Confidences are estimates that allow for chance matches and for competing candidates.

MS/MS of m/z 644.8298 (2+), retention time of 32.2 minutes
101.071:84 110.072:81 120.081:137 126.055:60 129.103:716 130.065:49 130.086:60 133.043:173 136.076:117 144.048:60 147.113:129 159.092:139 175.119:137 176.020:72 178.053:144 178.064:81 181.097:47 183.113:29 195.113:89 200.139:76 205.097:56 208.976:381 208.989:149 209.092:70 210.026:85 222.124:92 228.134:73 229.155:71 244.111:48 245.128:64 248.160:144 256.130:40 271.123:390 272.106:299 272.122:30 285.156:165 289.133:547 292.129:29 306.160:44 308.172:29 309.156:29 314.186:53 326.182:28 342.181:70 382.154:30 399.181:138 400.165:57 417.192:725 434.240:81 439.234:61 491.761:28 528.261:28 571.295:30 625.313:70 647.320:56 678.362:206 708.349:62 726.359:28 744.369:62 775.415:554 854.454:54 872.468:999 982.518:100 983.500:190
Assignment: C[Carbamidomethyl]KQPPPFWTK [very high]
Modifications: carbamidomethylation on C1
Formula: C61H89N15O14S
Monoisotopic mass: 1287.6434 Da
Precursor error: +1.3 ppm
Share of listed intensity explained: 71%
Backbone bonds with an ion: 8 of 9
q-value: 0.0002
Order not shown by the fragments: C1-K2
Assignments: 101.071 [imm. Q], 120.081 [imm. F], 129.103 [y_1-H2O], 130.086 [y_1-NH3], 133.043 [a_1], 147.113 [y_1], 159.092 [imm. W], 195.113 [internal PP], 245.128 [internal PF], 248.160 [y_2], 271.123 [b_2-H2O], 272.106 [b_2-NH3], 289.133 [b_2], 342.181 [internal PPF], 399.181 [b_3-H2O], 400.165 [b_3-NH3], 417.192 [b_3], 434.240 [y_3], 439.234 [internal PPPF], 491.761 [y_8-H2O 2+], 528.261 [internal PPFW], 625.313 [internal PPPFW], 678.362 [y_5], 708.349 [b_6], 726.359 [internal PPPFWT], 775.415 [y_6], 854.454 [y_7-H2O], 872.468 [y_7], 982.518 [y_8-H2O], 983.500 [y_8-NH3]

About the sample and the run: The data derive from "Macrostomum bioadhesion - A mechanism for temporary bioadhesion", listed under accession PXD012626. The sample material stems from Macrostomum lignano. Recorded for this sample: strain: DV1; material: tail tissue; extract: deglycosylated. Digestion protease: trypsin. MS2 spectra: HCD, acquired on Q Exactive.